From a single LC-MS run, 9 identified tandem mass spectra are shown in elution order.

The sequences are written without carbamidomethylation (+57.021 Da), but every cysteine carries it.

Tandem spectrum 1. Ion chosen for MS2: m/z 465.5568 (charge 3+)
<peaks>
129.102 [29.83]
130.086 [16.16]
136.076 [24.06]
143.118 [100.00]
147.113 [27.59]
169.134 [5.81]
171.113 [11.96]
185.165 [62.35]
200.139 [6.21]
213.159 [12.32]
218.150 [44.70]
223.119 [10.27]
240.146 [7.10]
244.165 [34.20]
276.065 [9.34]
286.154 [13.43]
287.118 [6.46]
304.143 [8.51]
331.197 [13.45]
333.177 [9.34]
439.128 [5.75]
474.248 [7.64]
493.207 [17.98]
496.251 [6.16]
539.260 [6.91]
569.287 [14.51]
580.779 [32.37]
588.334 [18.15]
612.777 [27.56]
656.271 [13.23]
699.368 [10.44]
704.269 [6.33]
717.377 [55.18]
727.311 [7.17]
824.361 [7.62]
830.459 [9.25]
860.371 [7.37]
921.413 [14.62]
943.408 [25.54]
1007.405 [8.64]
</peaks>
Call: GLM[Oxidation]RPPAYCDAK 99%
Precursor mass error: +0.2 ppm
Bond coverage: 10 of 11
Protein: Annexin A6 (ANXA6, P08133)
Stretches of unproven order: G1-L2
Peak assignments: 147.113 y1+ | 218.150 y2+ | 333.177 y3+ | 493.207 y4+ | 656.271 y5+ | 727.311 y6+ | 824.361 y7+ | 921.413 y8+ | 539.260 y9++ | 612.777 y10++ | 171.113 b2+ | 474.248 b4+ | 286.154 b5++ | 129.102 y1-H2O+ | 130.086 y1-NH3+ | 200.139 y2-H2O+ | 580.779 y10-CH4SO++ | 143.118 a2+ | 276.065 internal CD | 304.143 internal M[Oxidation]R | 439.128 internal YCD | 704.269 internal PPAYCD | 136.076 imm Y
Another precursor seems to contribute: VIEGSLSPK [z=2] - 213.159 b2+ | 244.165 y2+ | 331.197 y3+ | 588.334 y6+ | 717.377 y7+ | 830.459 y8+

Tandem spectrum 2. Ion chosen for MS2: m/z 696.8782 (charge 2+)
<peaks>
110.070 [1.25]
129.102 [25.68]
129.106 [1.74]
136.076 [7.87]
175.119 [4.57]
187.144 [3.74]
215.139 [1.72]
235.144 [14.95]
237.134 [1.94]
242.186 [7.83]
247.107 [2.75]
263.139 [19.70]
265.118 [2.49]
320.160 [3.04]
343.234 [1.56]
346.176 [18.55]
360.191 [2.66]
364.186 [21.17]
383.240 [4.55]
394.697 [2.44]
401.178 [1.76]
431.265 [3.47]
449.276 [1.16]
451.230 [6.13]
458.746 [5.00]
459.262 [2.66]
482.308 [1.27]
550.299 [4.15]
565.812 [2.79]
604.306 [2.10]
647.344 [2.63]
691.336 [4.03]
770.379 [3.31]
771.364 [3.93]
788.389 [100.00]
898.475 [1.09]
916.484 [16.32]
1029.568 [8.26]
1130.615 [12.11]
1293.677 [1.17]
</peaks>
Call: VYTLKPSSVNER 99%
Precursor mass error: +0.7 ppm
Bond coverage: 8 of 11
Protein: WD repeat- and FYVE domain-containing protein 4 (WDFY4, Q6ZS81)
Stretches of unproven order: S8-E11
Peak assignments: 175.119 y1+ | 604.306 y5+ | 691.336 y6+ | 346.176 y6++ | 788.389 y7+ | 394.697 y7++ | 916.484 y8+ | 458.746 y8++ | 1029.568 y9+ | 1130.615 y10+ | 565.812 y10++ | 1293.677 y11+ | 647.344 y11++ | 263.139 b2+ | 364.186 b3+ | 401.178 y3-NH3+ | 770.379 y7-H2O+ | 771.364 y7-NH3+ | 898.475 y8-H2O+ | 459.262 b4-H2O+ | 235.144 a2+ | 187.144 internal TL-CO | 215.139 internal TL | 242.186 internal LK | 247.107 internal YT-H2O | 265.118 internal YT | 343.234 internal TLK | 136.076 imm Y

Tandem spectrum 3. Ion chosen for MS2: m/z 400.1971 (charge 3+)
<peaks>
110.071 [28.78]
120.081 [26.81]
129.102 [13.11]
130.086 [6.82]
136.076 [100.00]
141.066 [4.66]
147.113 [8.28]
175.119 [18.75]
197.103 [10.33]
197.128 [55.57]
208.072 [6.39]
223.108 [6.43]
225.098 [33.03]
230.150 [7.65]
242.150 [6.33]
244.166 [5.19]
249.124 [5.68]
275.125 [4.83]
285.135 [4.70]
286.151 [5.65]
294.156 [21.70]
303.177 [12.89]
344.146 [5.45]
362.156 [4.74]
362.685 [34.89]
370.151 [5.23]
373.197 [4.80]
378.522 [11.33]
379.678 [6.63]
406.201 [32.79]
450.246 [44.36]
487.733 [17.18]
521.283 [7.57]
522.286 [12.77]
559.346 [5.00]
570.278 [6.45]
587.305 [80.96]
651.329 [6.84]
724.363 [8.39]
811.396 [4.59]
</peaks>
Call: [Gln->pyro-Glu]-QLYSHHFQR 99%
Precursor mass error: +1.3 ppm
Bond coverage: 7 of 8
Protein: Pre-mRNA-processing factor 39 (PRPF39, Q86UA1)
Stretches of unproven order: Q1-L2
Peak assignments: 175.119 y1+ | 303.177 y2+ | 450.246 y3+ | 587.305 y4+ | 294.156 y4++ | 724.363 y5+ | 362.685 y5++ | 811.396 y6+ | 406.201 y6++ | 487.733 y7++ | 286.151 y2-NH3+ | 570.278 y4-NH3+ | 197.128 a2+ | 197.103 internal SH-CO | 225.098 internal SH | 275.125 internal HH | 285.135 internal HF | 344.146 internal SHH-H2O | 362.156 internal SHH | 110.071 imm H | 120.081 imm F | 136.076 imm Y

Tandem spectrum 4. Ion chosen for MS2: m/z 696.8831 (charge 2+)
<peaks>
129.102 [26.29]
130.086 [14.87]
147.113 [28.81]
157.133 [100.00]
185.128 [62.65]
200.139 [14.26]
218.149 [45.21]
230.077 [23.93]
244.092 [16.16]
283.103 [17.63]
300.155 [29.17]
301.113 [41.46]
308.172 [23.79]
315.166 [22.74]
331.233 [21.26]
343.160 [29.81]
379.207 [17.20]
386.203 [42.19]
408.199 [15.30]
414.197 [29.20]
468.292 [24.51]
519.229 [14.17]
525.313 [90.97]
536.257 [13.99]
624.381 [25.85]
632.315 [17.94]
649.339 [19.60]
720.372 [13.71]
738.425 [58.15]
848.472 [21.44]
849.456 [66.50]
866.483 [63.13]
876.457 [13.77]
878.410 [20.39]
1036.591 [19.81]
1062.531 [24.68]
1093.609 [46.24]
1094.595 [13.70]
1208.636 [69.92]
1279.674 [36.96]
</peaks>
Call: IADGGIQNVGHIAK 99%
Precursor mass error: -0.3 ppm
Bond coverage: 13 of 13
Protein: Inosine-5'-monophosphate dehydrogenase 2 (IMPDH2, P12268)
Stretches of unproven order: none
Peak assignments: 147.113 y1+ | 218.149 y2+ | 331.233 y3+ | 468.292 y4+ | 525.313 y5+ | 624.381 y6+ | 738.425 y7+ | 866.483 y8+ | 1036.591 y10+ | 1093.609 y11+ | 1208.636 y12+ | 1279.674 y13+ | 185.128 b2+ | 300.155 b3+ | 414.197 b5+ | 1062.531 b11+ | 129.102 y1-H2O+ | 130.086 y1-NH3+ | 200.139 y2-H2O+ | 849.456 y8-NH3+ | 157.133 a2+ | 386.203 a5+ | 230.077 internal DGG | 244.092 internal ADG | 301.113 internal ADGG | 308.172 internal GHI | 343.160 internal DGGI | 379.207 internal GHIA | 408.199 internal NVGH

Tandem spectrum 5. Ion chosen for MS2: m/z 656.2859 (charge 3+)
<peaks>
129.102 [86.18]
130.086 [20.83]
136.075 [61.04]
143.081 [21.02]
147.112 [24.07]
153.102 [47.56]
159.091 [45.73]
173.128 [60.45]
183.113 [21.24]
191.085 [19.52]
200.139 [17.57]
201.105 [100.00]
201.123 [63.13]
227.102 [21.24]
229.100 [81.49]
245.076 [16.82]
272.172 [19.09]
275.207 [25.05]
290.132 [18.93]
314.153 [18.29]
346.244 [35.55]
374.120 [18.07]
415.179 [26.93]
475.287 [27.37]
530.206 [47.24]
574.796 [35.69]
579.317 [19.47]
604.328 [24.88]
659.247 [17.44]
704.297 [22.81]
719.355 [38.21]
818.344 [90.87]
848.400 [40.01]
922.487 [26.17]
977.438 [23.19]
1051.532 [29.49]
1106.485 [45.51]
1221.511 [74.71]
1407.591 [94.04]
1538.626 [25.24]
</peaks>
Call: ISMPMWDEEEDEEAKK 99%
Precursor mass error: +1.2 ppm
Bond coverage: 14 of 15
Protein: Filamin-A (FLNA, P21333)
Stretches of unproven order: I1-S2
Peak assignments: 147.112 y1+ | 275.207 y2+ | 346.244 y3+ | 475.287 y4+ | 604.328 y5+ | 719.355 y6+ | 848.400 y7+ | 977.438 y8+ | 1106.485 y9+ | 1221.511 y10+ | 1407.591 y11+ | 704.297 y11++ | 1538.626 y12+ | 818.344 y13++ | 201.123 b2+ | 129.102 y1-H2O+ | 130.086 y1-NH3+ | 183.113 b2-H2O+ | 314.153 b3-H2O+ | 173.128 a2+ | 200.139 internal AK | 201.105 internal MP-CO | 229.100 internal MP | 245.076 internal DE | 374.120 internal DEE | 415.179 internal PMW | 530.206 internal PMWD | 659.247 internal PMWDE | 159.091 imm W

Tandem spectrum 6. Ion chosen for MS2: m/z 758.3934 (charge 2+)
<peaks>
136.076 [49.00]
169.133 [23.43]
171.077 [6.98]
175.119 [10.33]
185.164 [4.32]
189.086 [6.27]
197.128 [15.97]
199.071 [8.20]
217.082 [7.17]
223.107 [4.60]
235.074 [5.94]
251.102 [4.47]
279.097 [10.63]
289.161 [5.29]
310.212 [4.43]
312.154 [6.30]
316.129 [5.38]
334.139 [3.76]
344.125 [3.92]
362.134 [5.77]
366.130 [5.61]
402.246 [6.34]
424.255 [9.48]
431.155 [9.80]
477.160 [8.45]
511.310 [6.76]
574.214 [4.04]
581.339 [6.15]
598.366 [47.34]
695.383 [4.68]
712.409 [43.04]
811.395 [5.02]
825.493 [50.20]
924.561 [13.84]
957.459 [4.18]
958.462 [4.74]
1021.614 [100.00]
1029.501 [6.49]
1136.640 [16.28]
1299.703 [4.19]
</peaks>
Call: ESYDPVLNPVLNR 99%
Precursor mass error: -0.4 ppm
Bond coverage: 10 of 12
Protein: Cytoplasmic dynein 1 heavy chain 1 (DYNC1H1, Q14204)
Stretches of unproven order: E1-S2, P9-V10
Peak assignments: 175.119 y1+ | 289.161 y2+ | 402.246 y3+ | 598.366 y5+ | 712.409 y6+ | 825.493 y7+ | 924.561 y8+ | 1021.614 y9+ | 511.310 y9++ | 1136.640 y10+ | 1299.703 y11+ | 217.082 b2+ | 581.339 y5-NH3+ | 695.383 y6-NH3+ | 199.071 b2-H2O+ | 362.134 b3-H2O+ | 477.160 b4-H2O+ | 574.214 b5-H2O+ | 189.086 a2+ | 169.133 internal PV-CO | 197.128 internal PV | 223.107 internal SY-CO | 251.102 internal SY | 279.097 internal YD | 310.212 internal PVL | 312.154 internal DPV | 366.130 internal SYD | 424.255 internal PVLN | 136.076 imm Y

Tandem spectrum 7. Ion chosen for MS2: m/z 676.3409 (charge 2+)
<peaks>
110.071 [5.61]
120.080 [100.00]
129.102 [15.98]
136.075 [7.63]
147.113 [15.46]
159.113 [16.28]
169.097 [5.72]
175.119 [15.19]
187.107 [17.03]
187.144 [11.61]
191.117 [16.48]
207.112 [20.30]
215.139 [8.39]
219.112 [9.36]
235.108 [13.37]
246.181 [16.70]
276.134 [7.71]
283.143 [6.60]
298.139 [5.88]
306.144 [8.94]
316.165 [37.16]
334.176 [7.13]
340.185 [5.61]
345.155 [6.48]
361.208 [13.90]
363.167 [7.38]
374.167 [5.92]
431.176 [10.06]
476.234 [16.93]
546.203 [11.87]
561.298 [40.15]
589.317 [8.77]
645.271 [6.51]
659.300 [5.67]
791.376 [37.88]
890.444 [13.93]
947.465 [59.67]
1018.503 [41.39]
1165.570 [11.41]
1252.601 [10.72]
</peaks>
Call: VSFAGVDSLDDVK 99%
Precursor mass error: +0.4 ppm
Bond coverage: 11 of 12
Protein: Protein TASOR (TASOR, Q9UK61)
Stretches of unproven order: D7-S8
Peak assignments: 147.113 y1+ | 246.181 y2+ | 361.208 y3+ | 476.234 y4+ | 589.317 y5+ | 791.376 y7+ | 890.444 y8+ | 947.465 y9+ | 1018.503 y10+ | 1165.570 y11+ | 1252.601 y12+ | 187.107 b2+ | 334.176 b3+ | 561.298 b6+ | 129.102 y1-H2O+ | 169.097 b2-H2O+ | 316.165 b3-H2O+ | 159.113 a2+ | 191.117 internal FA-CO | 207.112 internal SF-CO | 219.112 internal FA | 235.108 internal SF | 276.134 internal FAG | 306.144 internal SFA | 363.167 internal SFAG | 431.176 internal DSLD | 120.080 imm F

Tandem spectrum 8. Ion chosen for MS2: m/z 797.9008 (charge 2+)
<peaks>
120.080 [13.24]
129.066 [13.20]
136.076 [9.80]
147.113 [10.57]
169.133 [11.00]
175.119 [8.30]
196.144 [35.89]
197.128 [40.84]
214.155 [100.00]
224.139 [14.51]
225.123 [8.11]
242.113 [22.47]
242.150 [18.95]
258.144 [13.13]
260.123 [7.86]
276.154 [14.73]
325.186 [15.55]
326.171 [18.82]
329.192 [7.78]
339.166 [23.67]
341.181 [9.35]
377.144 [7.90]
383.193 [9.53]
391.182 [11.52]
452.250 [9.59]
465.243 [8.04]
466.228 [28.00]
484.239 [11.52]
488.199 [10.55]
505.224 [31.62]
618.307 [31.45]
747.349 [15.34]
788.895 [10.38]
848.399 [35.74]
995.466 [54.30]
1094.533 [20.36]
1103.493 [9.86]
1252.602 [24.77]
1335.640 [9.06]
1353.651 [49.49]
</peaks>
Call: QITGTVFTELNDEK 99%
Precursor mass error: -1.0 ppm
Bond coverage: 11 of 13
Protein: Formin-like protein 1 (FMNL1, O95466)
Stretches of unproven order: Q1-I2, G4-T5
Peak assignments: 147.113 y1+ | 276.154 y2+ | 391.182 y3+ | 505.224 y4+ | 618.307 y5+ | 747.349 y6+ | 848.399 y7+ | 995.466 y8+ | 1094.533 y9+ | 1252.602 y11+ | 1353.651 y12+ | 242.150 b2+ | 258.144 y2-H2O+ | 488.199 y4-NH3+ | 1335.640 y12-H2O+ | 224.139 b2-H2O+ | 225.123 b2-NH3+ | 325.186 b3-H2O+ | 326.171 b3-NH3+ | 383.193 b4-NH3+ | 484.239 b5-NH3+ | 214.155 a2+ | 788.895 precursor-H2O++ | 242.113 internal TGT-H2O | 260.123 internal TGT | 120.080 imm F

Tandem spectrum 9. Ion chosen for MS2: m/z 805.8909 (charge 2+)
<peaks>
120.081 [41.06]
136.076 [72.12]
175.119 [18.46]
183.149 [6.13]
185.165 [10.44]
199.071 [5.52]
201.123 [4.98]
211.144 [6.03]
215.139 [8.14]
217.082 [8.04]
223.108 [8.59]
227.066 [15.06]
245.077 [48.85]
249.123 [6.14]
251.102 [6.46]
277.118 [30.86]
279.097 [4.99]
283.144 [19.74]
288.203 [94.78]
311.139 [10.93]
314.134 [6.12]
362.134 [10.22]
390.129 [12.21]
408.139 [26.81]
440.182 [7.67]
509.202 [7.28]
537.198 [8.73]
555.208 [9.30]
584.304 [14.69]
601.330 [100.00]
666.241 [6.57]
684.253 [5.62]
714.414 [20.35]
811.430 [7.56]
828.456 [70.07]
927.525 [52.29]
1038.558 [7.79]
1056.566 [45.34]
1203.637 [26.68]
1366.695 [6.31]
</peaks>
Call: EDYFEVNIPTDLR 99%
Precursor mass error: +3.0 ppm
Bond coverage: 9 of 12
Protein: B-cell scaffold protein with ankyrin repeats (BANK1, Q8NDB2)
Stretches of unproven order: E1-D2, P9-D11
Peak assignments: 175.119 y1+ | 288.203 y2+ | 601.330 y5+ | 714.414 y6+ | 828.456 y7+ | 927.525 y8+ | 1056.566 y9+ | 1203.637 y10+ | 1366.695 y11+ | 245.077 b2+ | 408.139 b3+ | 555.208 b4+ | 684.253 b5+ | 584.304 y5-NH3+ | 811.430 y7-NH3+ | 1038.558 y9-H2O+ | 227.066 b2-H2O+ | 390.129 b3-H2O+ | 537.198 b4-H2O+ | 666.241 b5-H2O+ | 217.082 a2+ | 183.149 internal IP-CO | 211.144 internal IP | 249.123 internal FE-CO | 251.102 internal DY-CO | 277.118 internal FE | 279.097 internal DY | 283.144 internal YF-CO | 311.139 internal YF | 314.134 internal PTD | 440.182 internal YFE | 120.081 imm F | 136.076 imm Y

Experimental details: Derived from Homo sapiens. Experimental condition: clinical group: histologically normal; time: adult; material: B cells; extract: basic reversed-phase peptide fractionation; method: basic reversed-phase fractionation, LTQ Orbitrap Elite; fraction: 07. Fragmentation was done with HCD.